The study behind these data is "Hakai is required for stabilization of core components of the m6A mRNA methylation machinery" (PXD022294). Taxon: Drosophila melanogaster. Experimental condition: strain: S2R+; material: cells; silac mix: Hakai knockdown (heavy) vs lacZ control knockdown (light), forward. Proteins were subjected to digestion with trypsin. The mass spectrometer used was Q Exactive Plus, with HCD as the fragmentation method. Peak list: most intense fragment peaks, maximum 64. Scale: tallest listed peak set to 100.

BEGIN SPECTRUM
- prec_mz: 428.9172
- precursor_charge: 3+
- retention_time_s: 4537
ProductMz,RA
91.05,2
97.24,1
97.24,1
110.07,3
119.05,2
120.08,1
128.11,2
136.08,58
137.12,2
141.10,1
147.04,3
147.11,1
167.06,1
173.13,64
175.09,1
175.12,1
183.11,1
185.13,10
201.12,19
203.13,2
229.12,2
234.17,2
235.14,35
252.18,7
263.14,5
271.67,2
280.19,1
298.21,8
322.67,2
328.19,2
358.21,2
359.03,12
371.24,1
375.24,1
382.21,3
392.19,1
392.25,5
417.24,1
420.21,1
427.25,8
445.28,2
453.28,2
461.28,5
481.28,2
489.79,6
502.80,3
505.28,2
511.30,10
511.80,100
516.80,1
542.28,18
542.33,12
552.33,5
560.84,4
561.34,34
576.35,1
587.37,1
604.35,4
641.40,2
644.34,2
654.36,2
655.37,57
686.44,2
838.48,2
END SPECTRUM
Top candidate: YVTNR[Label:13C(6)15N(4)]VPFLR[Label:13C(6)15N(4)]
Confidence: high
Modifications: a heavy SILAC label on R5 and a heavy SILAC label on R10 | Chemical formula: C47[13C]12H93N9[15N]8O14 | Precursor mass error: +3.5 ppm | From protein: procollagen-proline 4-dioxygenase (PH4alphaEFB, Q9VA69) | Protein's organism: Drosophila melanogaster | Observed mass: 1283.730 Da
Labelled peaks:
185.13 → y1
298.21 → y2
445.28 → y3
542.33 → y4
271.67 → y4(2+)
641.40 → y5
461.28 → y7(2+)
511.80 → y8(2+)
561.34 → y9(2+)
263.14 → b2
644.34 → b5
322.67 → b5(2+)
502.80 → y8-18(2+)
552.33 → y9-18(2+)
235.14 → a2
173.13 → int(VT-28)
183.11 → int(VT-18)
201.12 → int(VT)
358.21 → int(PFL)
382.21 → int(TNR[Label:13C(6)15N(4)])
481.28 → int(VTNR[Label:13C(6)15N(4)])
120.08 → Imm-F
136.08 → Imm-Y